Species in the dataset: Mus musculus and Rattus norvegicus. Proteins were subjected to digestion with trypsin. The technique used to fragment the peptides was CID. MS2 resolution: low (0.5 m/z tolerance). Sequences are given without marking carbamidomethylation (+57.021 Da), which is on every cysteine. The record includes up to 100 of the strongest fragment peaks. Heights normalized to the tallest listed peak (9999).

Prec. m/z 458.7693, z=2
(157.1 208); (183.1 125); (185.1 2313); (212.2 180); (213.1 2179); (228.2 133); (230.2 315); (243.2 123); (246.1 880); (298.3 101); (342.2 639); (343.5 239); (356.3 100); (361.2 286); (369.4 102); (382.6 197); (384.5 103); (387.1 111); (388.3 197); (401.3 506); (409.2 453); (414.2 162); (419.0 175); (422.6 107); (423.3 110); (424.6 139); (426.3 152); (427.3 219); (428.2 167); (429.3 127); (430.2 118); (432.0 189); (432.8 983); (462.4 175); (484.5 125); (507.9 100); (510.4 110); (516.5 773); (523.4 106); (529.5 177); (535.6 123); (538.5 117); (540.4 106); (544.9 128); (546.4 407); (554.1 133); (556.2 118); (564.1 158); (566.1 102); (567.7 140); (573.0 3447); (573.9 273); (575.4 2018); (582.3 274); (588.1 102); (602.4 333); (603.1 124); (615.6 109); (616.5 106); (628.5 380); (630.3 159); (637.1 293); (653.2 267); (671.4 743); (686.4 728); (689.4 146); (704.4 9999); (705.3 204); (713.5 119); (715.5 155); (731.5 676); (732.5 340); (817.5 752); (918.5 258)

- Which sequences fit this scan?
  VLELTDVK (prob. 99%)

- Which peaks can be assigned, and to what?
  185.1 (a2), 213.1 (b2), 246.1 (y2), 342.2 (b3), 361.2 (y3), 409.2 (y7 2+), 427.3 (a4), 575.4 (y5), 671.4 (b6), 686.4 (y6-H2O), 704.4 (y6), 705.3 (y6 M+1), 817.5 (y7)

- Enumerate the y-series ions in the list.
  y2, y3, y5, y6 and y7.

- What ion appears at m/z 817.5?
  The peak at m/z 817.5 is y7: the last 7 residues (LELTDVK), charge 1+.

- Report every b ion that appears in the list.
  b2, b3 and b6.